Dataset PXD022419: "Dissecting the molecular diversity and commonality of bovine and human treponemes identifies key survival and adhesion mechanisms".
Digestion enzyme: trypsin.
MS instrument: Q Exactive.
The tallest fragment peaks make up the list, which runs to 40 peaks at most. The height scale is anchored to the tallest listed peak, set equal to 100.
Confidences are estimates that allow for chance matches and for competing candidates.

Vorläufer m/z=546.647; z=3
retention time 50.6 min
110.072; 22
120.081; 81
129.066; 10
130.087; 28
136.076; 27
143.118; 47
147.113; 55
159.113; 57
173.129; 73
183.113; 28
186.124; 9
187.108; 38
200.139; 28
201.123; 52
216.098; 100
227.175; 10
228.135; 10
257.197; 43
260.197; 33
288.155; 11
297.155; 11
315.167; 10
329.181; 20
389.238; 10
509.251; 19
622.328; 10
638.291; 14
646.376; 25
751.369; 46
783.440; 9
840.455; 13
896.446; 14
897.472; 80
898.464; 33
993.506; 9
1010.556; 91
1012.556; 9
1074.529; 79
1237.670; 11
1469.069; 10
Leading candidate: ISVTNLLGGHSGIEIK
Confidence in the match: 0.99
Molecular formula: C72H124N20O23 | Share of listed intensity explained: 64% | Bonds covered: 10 of 15 | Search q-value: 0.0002 | Measured neutral mass: 1636.919 Da | Order not fixed by the main ion series: I1-S2, V3-T4, N5-L6, S11-I13
Ion assignments:
110.072  H immonium
130.087  y1-NH3
147.113  y1
159.113  int SV-CO
173.129  a2
183.113  b2-H2O
187.108  int SV
200.139  int NL-CO
201.123  b2
216.098  int TN
227.175  int LL
228.135  int NL
260.197  y2
288.155  int SVT
297.155  int VTN-H2O
315.167  int VTN
329.181  int TNL
389.238  y3
646.376  y6
783.440  y7
840.455  y8
897.472  y9
1010.556  y10
1237.670  y12